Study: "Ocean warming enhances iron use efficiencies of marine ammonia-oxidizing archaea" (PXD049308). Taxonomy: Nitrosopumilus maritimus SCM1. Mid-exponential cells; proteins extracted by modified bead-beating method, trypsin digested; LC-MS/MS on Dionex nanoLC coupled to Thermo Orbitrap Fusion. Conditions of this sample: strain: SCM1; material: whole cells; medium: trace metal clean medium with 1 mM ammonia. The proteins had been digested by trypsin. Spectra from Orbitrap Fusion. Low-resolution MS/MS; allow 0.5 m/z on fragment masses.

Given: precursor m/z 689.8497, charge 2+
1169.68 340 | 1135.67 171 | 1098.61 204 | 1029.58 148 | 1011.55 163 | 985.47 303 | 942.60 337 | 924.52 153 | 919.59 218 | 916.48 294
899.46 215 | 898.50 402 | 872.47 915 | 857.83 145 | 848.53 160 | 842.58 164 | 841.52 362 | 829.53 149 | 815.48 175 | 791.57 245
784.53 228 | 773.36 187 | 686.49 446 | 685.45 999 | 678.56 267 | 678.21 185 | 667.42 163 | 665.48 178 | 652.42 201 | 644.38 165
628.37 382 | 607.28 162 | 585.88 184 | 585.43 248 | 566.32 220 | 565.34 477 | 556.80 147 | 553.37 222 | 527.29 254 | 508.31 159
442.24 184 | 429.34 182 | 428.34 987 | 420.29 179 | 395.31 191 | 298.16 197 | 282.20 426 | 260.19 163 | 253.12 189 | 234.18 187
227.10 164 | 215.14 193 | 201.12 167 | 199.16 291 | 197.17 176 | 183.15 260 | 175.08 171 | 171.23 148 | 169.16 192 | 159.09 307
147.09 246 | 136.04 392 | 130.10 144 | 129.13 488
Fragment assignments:
ion	m/z
y1 +K	147.09
y2 +L	260.19
y5 +SSM	565.34
y6 +I	678.56
y7 +I	791.57
y8 +Q	919.59
y10 +SE	1135.67
y1-H2O	129.13
b2-NH3	227.10
b4-H2O	442.24
y5 isotope	566.32
Top candidate: ENSEQIISSMLK (good)
PTMs: none; Precursor error: +2.8 ppm; Backbone bonds with an ion: 7 of 11; Protein: Uncharacterized protein (Nmar_1187, A9A5S8); Organism: Nitrosopumilus maritimus